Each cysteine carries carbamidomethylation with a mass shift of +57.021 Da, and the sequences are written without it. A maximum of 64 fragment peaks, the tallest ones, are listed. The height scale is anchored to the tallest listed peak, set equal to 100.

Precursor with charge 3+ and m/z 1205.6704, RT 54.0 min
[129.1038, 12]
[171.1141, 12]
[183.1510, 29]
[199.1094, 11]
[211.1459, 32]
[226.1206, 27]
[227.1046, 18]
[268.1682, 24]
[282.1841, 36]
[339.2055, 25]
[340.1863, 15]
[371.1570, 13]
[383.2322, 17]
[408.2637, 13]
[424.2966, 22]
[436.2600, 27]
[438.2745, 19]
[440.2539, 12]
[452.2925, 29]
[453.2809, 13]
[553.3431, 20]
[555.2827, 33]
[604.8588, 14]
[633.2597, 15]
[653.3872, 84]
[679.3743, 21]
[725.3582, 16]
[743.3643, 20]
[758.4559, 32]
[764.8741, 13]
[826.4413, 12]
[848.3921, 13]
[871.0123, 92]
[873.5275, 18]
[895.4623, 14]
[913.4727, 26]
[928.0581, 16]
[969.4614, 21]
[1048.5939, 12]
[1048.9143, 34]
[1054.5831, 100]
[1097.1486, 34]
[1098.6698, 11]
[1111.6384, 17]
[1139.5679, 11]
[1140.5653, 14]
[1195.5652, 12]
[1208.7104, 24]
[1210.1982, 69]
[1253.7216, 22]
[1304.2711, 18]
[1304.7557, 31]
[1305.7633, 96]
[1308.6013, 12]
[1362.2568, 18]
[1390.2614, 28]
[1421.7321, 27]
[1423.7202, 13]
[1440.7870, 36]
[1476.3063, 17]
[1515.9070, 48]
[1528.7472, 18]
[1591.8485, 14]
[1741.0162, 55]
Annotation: 1208.7104 (y11); 604.8588 (y11^2); 1305.7633 (y12); 653.3872 (y12^2); 1515.9070 (y14); 758.4559 (y14^2); 1741.0162 (y17); 871.0123 (y17^2); 1097.1486 (y21^2); 1210.1982 (y23^2); 1253.7216 (y24^2); 1390.2614 (y27^2); 1440.7870 (y28^2); 1476.3063 (y29^2); 171.1141 (b3^2); 129.1038 (y1-H2O); 438.2745 (b9-H2O^2); 183.1510 (int(IP-CO)); 199.1094 (int(PE-CO)); 211.1459 (int(IP)); 226.1206 (int(PGA)); 227.1046 (int(PE)); 268.1682 (int(GIP)); 282.1841 (int(PLA)); 339.2055 (int(LPGA)); 383.2322 (int(PLAT)); 436.2600 (int(PGAPL)); 440.2539 (int(PLATG)); 555.2827 (int(PLATGD)); 679.3743 (int(PEPELL))
Matches:
1. (ac)-LKGIPLATGDTSPEPELLPGAPLPPPKEVINGNIK	0.80
2. LK(ac)GIPLATGDTSPEPELLPGAPLPPPKEVINGNIK	0.10
Positional isomers that this scan does not fully resolve.
Protein match: Eukaryotic translation initiation factor 3 subunit G (EIF3G, O75821)
Protein positions: 31-65
Organism: Homo sapiens
Measured neutral mass: 3613.989 Da

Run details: Taxonomy: Homo sapiens. Note that fragmentation was by HCD.